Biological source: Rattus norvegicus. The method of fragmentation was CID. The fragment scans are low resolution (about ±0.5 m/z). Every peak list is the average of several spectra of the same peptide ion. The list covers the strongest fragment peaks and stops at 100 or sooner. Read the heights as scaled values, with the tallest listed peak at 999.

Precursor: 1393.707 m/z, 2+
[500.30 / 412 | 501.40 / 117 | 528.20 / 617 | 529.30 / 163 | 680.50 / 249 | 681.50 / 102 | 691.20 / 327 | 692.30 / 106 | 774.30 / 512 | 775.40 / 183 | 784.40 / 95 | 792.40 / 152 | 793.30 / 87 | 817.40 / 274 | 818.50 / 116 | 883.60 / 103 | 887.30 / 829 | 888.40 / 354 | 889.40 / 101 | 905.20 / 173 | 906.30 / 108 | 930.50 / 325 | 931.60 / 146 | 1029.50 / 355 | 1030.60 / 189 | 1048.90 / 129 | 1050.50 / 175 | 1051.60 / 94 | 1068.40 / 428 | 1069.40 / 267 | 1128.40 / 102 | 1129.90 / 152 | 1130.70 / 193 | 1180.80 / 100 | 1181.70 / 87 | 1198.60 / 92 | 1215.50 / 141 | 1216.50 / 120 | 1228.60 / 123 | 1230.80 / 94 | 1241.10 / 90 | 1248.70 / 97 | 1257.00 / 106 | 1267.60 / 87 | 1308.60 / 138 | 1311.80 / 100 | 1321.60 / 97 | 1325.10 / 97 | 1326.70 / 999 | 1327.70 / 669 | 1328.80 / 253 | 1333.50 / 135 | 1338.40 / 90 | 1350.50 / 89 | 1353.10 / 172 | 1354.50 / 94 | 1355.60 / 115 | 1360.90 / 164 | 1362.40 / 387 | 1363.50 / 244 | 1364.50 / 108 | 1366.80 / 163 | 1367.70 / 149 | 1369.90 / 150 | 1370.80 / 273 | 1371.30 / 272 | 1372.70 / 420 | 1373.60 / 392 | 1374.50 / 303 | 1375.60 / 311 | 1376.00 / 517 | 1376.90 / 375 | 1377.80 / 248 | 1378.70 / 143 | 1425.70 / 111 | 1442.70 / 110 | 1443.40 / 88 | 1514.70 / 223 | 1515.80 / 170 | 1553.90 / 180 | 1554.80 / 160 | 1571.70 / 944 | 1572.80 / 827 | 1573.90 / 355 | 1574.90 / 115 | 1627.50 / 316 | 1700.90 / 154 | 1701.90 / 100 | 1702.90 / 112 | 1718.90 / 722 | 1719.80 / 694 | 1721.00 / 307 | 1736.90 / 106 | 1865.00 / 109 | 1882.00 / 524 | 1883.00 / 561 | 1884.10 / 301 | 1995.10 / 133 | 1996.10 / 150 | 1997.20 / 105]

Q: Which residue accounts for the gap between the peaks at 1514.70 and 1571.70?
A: A gap of 57.00 fits glycine (G), residue mass 57.02.

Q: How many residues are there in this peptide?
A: 25 residues.

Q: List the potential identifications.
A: E(-18.01)YGPVYTLYFGTSPTVVLHGYDVVK (confident, 99%)

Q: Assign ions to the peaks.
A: y7 817.40, y8 +L 930.50, y9 +V 1029.50, y12 +PTV 1326.70, y14 +TS 1514.70, y15 +G 1571.70, y16 +F 1718.90, y17 +Y 1882.00, y18 +L 1995.10, y24++ 1338.40, b5 528.20, b6 +Y 691.20, b7 +T 792.40, b9 +LY 1068.40, b10 +F 1215.50, y16-H2O 1700.90, b7-H2O 774.30, b8-H2O 887.30, b9-H2O 1050.50, b12-H2O 1355.60, b13-H2O 1442.70, b5 iso1 529.30, b6 iso1 692.30, b7-H2O iso1 775.40, b7 iso1 793.30, y7 iso1 818.50, b8-H2O iso1 888.40, y8 iso1 931.60, y9 iso1 1030.60, b9-H2O iso1 1051.60, b9 iso1 1069.40, b10 iso1 1216.50, y12 iso1 1327.70, y14 iso1 1515.80, y15 iso1 1572.80, y16-H2O iso1 1701.90, y16 iso1 1719.80, y17 iso1 1883.00, y18 iso1 1996.10